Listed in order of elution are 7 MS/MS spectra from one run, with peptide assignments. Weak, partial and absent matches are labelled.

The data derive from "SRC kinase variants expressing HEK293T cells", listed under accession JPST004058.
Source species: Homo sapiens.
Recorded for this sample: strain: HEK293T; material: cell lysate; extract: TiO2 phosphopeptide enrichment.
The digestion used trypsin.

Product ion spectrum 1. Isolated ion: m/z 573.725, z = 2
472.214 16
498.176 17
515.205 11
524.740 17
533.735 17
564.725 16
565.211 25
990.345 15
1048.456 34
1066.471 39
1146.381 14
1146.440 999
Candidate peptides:
1. RGEEC(+57.02)PY(+79.97)R (fairly high, 90%)
Calculated monoisotopic mass: 1145.4325 Da
Share of listed intensity explained: 91%
Protein match: Pre-mRNA-splicing factor RBM22 (RBM22, Q9NW64)
Residues: 175-182
Organism: Homo sapiens
Residues whose order the peaks leave open: G2-E4, P6-R8
Peaks accounted for:
515.205  y3
990.345  y7
472.214  b4
498.176  y3-NH3
524.740  parent-H3PO4++
564.725  parent-H2O++
565.211  parent-NH3++
1146.440  parent

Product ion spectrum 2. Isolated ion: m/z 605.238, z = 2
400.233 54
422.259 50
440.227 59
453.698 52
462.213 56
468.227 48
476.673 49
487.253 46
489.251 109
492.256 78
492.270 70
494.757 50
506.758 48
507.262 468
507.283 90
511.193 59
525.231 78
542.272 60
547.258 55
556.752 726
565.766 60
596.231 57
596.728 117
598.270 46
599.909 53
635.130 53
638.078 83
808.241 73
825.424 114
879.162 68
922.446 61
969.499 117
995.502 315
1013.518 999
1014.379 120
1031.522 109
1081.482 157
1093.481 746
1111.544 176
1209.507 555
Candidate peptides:
1. TSS(+79.97)RES(+79.97)LNR (low, 60%)
2. TS(+79.97)SRES(+79.97)LNR (very low, 5%)
3. T(+79.97)SSRES(+79.97)LNR (very low, 5%)
4. TS(+79.97)S(+79.97)RESLNR (very low, 5%)
5. none of these (very low, 25%)
Too few site-determining ions to place the modification firmly.
Peaks accounted for, assuming the first:
511.193  y7++
808.241  b6
462.213  y7-H3PO4++
596.231  parent-H2O++
596.728  parent-NH3++

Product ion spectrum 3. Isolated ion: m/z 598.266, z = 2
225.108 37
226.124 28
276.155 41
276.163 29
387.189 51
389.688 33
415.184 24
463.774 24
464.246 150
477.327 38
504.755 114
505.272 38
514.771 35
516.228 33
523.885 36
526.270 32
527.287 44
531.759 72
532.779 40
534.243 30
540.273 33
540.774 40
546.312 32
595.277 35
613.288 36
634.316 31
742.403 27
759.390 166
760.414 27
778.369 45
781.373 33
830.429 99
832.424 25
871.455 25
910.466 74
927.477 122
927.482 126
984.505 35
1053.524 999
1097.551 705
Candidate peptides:
1. S(+79.97)TPAPKEEEK (fairly high, 90%)
2. ST(+79.97)PAPKEEEK (very low, 10%)
Too few site-determining ions to place the modification firmly.
Calculated monoisotopic mass: 1194.5169 Da
Share of listed intensity explained: 23%
Protein match: E3 ubiquitin-protein ligase UBR5 (UBR5, O95071)
Residues: 636-645
Organism: Homo sapiens
Residues whose order the peaks leave open: P5-K6, E9-K10
Peaks accounted for, assuming the first:
276.155  y2
534.243  y4
759.390  y6
830.429  y7
927.477  y8
464.246  y8++
514.771  y9++
387.189  y3-H2O
516.228  y4-H2O
910.466  y8-NH3
613.288  int(PKEEE)

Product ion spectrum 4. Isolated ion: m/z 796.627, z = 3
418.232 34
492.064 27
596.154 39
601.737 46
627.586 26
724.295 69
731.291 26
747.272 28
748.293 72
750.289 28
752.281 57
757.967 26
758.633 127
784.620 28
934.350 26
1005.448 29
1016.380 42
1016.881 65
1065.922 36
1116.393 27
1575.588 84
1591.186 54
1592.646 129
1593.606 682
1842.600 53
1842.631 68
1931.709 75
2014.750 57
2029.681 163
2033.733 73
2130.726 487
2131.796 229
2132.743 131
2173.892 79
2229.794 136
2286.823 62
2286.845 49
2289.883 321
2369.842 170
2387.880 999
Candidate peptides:
1. TGVTS(+79.97)TSDS(+79.97)EEEGDDQEGEKK (very low, 25%)
2. TGVTST(+79.97)SDS(+79.97)EEEGDDQEGEKK (very low, 20%)
3. TGVTSTS(+79.97)DS(+79.97)EEEGDDQEGEKK (very low, 15%)
4. TGVT(+79.97)STSDS(+79.97)EEEGDDQEGEKK (very low, 10%)
5. none of these (very low, 30%)
Too few site-determining ions to place the modification firmly.
Peaks accounted for, assuming the first:
1005.448  y9
2029.681  y17
2130.726  y18
2229.794  y19
2286.823  y20
1931.709  y17-H3PO4
1016.881  y18-H3PO4++

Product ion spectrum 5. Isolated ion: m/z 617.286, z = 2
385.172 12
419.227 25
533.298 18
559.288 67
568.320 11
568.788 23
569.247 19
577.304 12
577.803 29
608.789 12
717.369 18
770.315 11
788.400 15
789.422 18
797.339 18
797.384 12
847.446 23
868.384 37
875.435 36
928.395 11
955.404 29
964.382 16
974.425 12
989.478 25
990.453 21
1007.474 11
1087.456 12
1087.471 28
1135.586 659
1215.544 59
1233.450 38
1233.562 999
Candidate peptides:
1. RLS(+79.97)YNTASNK (fairly high, 85%)
2. none of these (very low, 15%)
Calculated monoisotopic mass: 1232.5551 Da
Share of listed intensity explained: 53%
Protein match: Large ribosomal subunit protein eL34 (RPL34, P49207)
Residues: 10-19
Organism: Homo sapiens
Residues whose order the peaks leave open: R1-L2, Y4-T6, A7-N9
Peaks accounted for:
419.227  y4
797.384  y7
964.382  y8
1087.456  b9
717.369  b6-H3PO4
797.339  b6-H2O
788.400  b7-H3PO4
868.384  b7-H2O
875.435  b8-H3PO4
955.404  b8-H2O
989.478  b9-H3PO4
1233.562  parent

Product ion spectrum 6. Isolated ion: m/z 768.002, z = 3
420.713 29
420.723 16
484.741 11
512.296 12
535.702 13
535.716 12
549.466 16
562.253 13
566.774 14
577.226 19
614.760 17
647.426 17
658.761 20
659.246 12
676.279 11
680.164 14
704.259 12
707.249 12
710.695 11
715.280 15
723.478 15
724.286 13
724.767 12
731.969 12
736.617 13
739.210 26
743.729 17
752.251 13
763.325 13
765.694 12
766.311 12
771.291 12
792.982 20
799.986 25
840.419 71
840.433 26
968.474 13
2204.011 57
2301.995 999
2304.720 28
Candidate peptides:
1. RAGSSGNS(+79.97)C(+57.02)ITYQPSVSGEHK (very low, 15%)
2. RAGS(+79.97)SGNSC(+57.02)ITYQPSVSGEHK (very low, 15%)
3. RAGSS(+79.97)GNSC(+57.02)ITYQPSVSGEHK (very low, 15%)
4. RAGSSGNSC(+57.02)ITY(+79.97)QPSVSGEHK (very low, 10%)
5. none of these (low, 45%)
Too few site-determining ions to place the modification firmly.
Peaks accounted for, assuming the first:
840.419  y8
420.713  y8++
968.474  y9
484.741  y9++
535.702  b10++
577.226  b11-H2O++
658.761  b12-H2O++
659.246  b12-NH3++
2301.995  parent

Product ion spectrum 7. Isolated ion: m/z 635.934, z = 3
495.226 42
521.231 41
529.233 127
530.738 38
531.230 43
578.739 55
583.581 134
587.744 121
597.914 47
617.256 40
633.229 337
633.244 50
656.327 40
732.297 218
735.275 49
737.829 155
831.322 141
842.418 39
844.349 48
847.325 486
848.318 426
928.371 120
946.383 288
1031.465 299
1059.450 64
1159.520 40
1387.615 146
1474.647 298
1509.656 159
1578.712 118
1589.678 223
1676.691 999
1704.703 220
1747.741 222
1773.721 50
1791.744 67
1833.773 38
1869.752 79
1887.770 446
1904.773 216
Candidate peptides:
1. GGSDDSSKDPIDVNY(+79.97)EK (high, 99%)
Calculated monoisotopic mass: 1904.7677 Da
Share of listed intensity explained: 52%
Protein match: Poly [ADP-ribose] polymerase 1 (PARP1, P09874)
Residues: 780-796
Organism: Homo sapiens
Residues whose order the peaks leave open: S6-D9, Y15-K17
Peaks accounted for:
633.229  y4
732.297  y5
847.325  y6
529.233  y8++
1474.647  y12
737.829  y12++
1589.678  y13
1704.703  y14
1791.744  y15
597.914  y15+++
946.383  b10
1059.450  b11
587.744  b12++
1387.615  b14
844.349  y14-NH3++
1773.721  y15-H2O
831.322  b9-H2O
928.371  b10-H2O
521.231  b11-H2O++
578.739  b12-H2O++
1031.465  a11